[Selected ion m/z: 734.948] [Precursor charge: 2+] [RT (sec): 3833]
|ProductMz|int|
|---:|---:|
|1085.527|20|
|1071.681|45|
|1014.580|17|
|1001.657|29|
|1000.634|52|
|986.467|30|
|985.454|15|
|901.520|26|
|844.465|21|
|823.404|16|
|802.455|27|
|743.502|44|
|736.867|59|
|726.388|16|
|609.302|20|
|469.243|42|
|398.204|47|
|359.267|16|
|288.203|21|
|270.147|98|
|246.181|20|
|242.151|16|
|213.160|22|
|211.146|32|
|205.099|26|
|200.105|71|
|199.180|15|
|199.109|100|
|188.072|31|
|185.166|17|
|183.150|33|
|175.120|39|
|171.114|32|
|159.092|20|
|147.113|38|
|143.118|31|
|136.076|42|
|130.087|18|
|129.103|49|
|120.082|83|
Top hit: (fo)-AVAQAGTVGTLLIVK
Est. probability: 90%
Mods: formylation on the N-terminus
Explained intensity: 55%
Bonds covered: 8 of 14
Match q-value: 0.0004
Source protein: Triokinase/FMN cyclase (TKFC, Q3LXA3)
Measured neutral mass: 1467.881 Da
Assigned peaks: y1+ = 147.11; y2+ = 246.18; y3+ = 359.27; y7+ = 743.50; y10+ = 1000.63; y11+ = 1071.68; b2+ = 199.11; b3+ = 270.15; b4+ = 398.20; b5+ = 469.24; b8+ = 726.39; y1-H2O+ = 129.10; y1-NH3+ = 130.09; b7-H2O+ = 609.30; a2+ = 171.11; a3+ = 242.15; internal IV-CO = 185.17; internal AQ = 200.11; internal IV = 213.16

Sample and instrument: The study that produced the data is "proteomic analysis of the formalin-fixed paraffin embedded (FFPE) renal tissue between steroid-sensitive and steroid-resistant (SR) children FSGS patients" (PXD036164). The sample comes from Homo sapiens. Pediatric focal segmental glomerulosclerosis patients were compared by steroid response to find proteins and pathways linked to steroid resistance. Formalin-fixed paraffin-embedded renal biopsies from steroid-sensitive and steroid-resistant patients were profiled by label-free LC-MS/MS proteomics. Recorded for this sample: material: kidney biopsy, formalin-fixed paraffin-embedded; clinical group: focal segmental glomerulosclerosis (children). Cleavage enzyme: trypsin. The measurements used Q Exactive HF as the mass spectrometer and HCD for fragmentation.